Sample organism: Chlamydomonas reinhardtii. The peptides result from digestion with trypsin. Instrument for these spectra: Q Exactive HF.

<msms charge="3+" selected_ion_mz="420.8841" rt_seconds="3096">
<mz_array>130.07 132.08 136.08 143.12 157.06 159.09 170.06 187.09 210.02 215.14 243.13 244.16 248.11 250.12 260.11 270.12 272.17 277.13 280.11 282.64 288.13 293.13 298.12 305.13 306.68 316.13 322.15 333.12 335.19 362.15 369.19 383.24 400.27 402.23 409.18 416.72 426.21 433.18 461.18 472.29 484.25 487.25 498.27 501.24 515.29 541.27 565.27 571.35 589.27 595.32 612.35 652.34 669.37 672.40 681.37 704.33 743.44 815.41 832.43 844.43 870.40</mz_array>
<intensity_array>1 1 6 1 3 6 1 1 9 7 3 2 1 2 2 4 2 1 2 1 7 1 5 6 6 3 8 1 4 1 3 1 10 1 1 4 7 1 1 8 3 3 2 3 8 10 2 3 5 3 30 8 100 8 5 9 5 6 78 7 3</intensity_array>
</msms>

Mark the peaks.
y2 +PK at 244.16, y3 +R at 400.27, y4 +D at 515.29, y5 +P at 612.35, y5 2+ at 306.68, y6 +G at 669.37, y6 2+ at 335.19, y7 +Y at 832.43, y7 2+ at 416.72, b2 +IE at 243.13, y3-NH3 at 383.24, y4-NH3 at 498.27, y5-NH3 at 595.32, y6-NH3 at 652.34, y7-NH3 at 815.41, y8-NH3 2+ at 501.24, y9-H2O 2+ at 565.27, a2 at 215.14, EW-CO internal at 288.13, EW-H2O internal at 298.12, EW internal at 316.13, PDR internal at 369.19, GPDR internal at 426.21, immonium Y at 136.08, immonium W at 159.09

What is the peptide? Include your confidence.
IEWYGPDRPK (confident)